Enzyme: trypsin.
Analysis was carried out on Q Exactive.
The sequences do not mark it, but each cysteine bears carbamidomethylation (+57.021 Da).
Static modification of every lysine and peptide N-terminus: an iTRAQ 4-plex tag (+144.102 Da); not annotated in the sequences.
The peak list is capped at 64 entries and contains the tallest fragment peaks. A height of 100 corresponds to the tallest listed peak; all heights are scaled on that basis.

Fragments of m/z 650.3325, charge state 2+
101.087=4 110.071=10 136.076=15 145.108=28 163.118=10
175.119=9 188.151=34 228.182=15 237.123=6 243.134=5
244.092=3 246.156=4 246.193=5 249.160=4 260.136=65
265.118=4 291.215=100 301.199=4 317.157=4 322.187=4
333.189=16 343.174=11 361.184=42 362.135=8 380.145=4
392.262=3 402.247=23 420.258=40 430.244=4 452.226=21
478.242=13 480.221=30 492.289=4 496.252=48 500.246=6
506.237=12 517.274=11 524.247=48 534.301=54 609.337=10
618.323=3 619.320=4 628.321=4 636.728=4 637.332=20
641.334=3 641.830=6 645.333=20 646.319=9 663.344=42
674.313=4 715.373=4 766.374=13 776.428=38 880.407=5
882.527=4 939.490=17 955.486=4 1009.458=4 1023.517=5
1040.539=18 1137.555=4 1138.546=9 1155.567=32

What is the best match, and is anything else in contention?
DTYLENEK (90%)

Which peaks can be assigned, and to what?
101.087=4[none] 110.071=10[none] 136.076=15[imm(Y)] 145.108=28[intact tag] 163.118=10[none]
175.119=9[none] 188.151=34[none] 228.182=15[none] 237.123=6[internal TY-CO] 243.134=5[internal LE]
244.092=3[internal EN] 246.156=4[none] 246.193=5[none] 249.160=4[none] 260.136=65[b1+]
265.118=4[internal TY] 291.215=100[y1+] 301.199=4[none] 317.157=4[none] 322.187=4[none]
333.189=16[a2+] 343.174=11[b2-H2O+] 361.184=42[b2+] 362.135=8[none] 380.145=4[none]
392.262=3[none] 402.247=23[y2-H2O+] 420.258=40[y2+] 430.244=4[none] 452.226=21[none]
478.242=13[none] 480.221=30[none] 492.289=4[none] 496.252=48[a3+] 500.246=6[none]
506.237=12[b3-H2O+] 517.274=11[y3-NH3+] 524.247=48[b3+] 534.301=54[y3+] 609.337=10[a4+]
618.323=3[none] 619.320=4[b4-H2O+] 628.321=4[none] 636.728=4[none] 637.332=20[b4+]
641.334=3[precursor-H2O++] 641.830=6[precursor-NH3++] 645.333=20[y4-H2O+] 646.319=9[y4-NH3+] 663.344=42[y4+]
674.313=4[none] 715.373=4[none] 766.374=13[b5+] 776.428=38[y5+] 880.407=5[none]
882.527=4[none] 939.490=17[y6+] 955.486=4[none] 1009.458=4[b7+] 1023.517=5[y7-NH3+]
1040.539=18[y7+] 1137.555=4[none] 1138.546=9[none] 1155.567=32[none]